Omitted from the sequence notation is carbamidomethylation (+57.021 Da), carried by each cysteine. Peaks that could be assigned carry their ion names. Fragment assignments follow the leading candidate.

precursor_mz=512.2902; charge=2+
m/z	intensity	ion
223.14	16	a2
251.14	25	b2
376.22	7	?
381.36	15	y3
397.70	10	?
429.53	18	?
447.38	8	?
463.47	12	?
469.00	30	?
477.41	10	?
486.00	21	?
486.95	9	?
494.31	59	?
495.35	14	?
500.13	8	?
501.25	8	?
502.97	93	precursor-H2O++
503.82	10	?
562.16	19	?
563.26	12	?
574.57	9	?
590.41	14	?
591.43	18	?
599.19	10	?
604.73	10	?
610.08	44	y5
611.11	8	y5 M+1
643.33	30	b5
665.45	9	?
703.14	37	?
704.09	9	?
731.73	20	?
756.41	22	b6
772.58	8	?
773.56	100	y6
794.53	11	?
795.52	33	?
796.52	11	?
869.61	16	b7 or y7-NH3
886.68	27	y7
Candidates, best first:
  HIYNDILK[Label:13C(6)15N(2)]	99%
Modifications: a heavy SILAC label on K8; Calculated mass: 1022.5640 Da; Bond coverage: 5 of 7; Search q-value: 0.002; Precursor neutral mass: 1022.566 Da; Order not fixed by the main ion series: N4-D5, L7-K8

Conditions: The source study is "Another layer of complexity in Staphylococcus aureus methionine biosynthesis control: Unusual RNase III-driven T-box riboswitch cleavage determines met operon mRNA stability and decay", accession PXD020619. The sample comes from Staphylococcus aureus subsp. aureus str. Newman. The digest was prepared with trypsin. Which fragmentation method? CID. The fragment scans are low resolution (about ±0.5 m/z).